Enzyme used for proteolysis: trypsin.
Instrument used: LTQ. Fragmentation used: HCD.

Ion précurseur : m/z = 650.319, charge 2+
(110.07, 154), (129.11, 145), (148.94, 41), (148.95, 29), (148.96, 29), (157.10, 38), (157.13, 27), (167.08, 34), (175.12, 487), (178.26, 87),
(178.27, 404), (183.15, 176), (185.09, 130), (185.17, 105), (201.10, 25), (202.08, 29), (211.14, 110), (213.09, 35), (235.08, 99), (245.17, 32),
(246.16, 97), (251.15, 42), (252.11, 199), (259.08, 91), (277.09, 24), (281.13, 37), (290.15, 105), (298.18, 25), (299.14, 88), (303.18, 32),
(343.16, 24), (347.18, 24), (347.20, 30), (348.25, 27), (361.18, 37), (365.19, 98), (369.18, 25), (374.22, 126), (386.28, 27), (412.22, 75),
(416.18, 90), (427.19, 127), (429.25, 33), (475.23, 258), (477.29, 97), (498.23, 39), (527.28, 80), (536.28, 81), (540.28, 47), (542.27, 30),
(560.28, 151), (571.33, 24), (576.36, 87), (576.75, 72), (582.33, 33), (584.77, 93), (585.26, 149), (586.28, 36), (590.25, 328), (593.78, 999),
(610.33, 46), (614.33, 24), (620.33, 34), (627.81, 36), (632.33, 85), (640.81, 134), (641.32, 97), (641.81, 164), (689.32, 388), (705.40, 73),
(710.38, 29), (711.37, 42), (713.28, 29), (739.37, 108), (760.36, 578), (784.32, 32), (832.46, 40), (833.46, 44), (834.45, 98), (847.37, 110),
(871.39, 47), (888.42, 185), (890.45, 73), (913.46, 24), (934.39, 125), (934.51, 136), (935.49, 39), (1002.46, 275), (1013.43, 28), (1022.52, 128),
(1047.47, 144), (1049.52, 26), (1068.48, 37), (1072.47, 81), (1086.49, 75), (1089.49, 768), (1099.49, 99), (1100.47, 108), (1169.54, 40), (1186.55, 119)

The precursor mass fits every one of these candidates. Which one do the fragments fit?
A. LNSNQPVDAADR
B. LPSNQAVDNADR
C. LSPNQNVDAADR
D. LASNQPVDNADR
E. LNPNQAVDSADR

Option: B; peptide: LPSNQAVDNADR. Matched b and y ion counts: 5 for A, 17 for B, 11 for C, 9 for D and 5 for E.

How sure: secure
Fragment matches: {"593.78": "y11(2+)", "1089.49": "y10", "760.36": "y7", "175.12": "y1", "689.32": "y6", "590.25": "y5", "1002.46": "y9", "475.23": "y4", "888.42": "y8", "183.15": "a2", "641.81": "precursor-NH3(2+)", "585.26": "y11-NH3(2+)", "185.09": "int PS", "427.19": "int PSNQ", "1186.55": "y11", "211.14": "b2", "290.15": "y2", "584.77": "y11-H2O(2+)", "299.14": "int PSN", "1072.47": "y10-NH3", "412.22": "b4", "871.39": "y8-NH3", "540.28": "b5", "498.23": "int PSNQA", "157.10": "int PS-CO", "281.13": "int PSN-H2O", "361.18": "y3", "167.08": "int PS-H2O", "202.08": "int SN", "710.38": "b7", "298.18": "b3"}